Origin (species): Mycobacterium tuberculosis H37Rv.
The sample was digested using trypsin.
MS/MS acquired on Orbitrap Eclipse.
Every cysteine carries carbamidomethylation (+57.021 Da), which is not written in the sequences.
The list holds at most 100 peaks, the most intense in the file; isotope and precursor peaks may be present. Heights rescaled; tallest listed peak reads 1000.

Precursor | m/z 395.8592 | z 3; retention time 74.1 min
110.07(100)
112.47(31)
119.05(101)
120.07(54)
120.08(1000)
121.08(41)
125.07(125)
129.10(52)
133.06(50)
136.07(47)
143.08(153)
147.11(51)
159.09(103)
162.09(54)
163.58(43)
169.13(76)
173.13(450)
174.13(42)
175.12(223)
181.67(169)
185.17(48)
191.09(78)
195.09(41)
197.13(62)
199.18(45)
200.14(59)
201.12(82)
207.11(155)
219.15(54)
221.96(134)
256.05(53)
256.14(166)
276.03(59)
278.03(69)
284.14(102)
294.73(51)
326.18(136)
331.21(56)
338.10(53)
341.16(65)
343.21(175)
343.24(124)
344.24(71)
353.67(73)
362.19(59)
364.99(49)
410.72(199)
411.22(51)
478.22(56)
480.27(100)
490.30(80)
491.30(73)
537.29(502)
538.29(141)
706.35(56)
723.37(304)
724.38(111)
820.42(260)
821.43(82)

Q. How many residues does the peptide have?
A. Its length is 10 residues.

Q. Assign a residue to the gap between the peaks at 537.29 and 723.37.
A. The step is 186.08; tryptophan (W) has residue mass 186.08 and matches it.

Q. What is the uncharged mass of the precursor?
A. The value is 1184.556 Da, the product of (m/z − 1.00728) and 3.

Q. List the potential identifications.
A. FSMPWGHPAR
Reliability: confident, 99%
Alternative assignments: none close

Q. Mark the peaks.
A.
Imm-H 110.07
Imm-F 120.08
Imm-F M+1 121.08
Imm-W 159.09
y1 175.12
internal GH 195.09
a2 207.11
internal PW-28 256.14
internal PW 284.14
y3-17 326.18
y3 343.21
y6-17^2 353.67
y6^2 362.19
y7^2 410.72
y7^2 M+1 411.22
internal PWGH 478.22
y4 480.27
y5 537.29
y5 M+1 538.29
y6-17 706.35
y6 723.37
y6 M+1 724.38
y7 820.42
y7 M+1 821.43

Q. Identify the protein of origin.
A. Uncharacterized protein Rv1360 (Rv1360, P9WM03), residues 106 to 115.

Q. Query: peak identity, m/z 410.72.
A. m/z 410.72 = y7^2; the last 7 residues (PWGHPAR), charge 2+.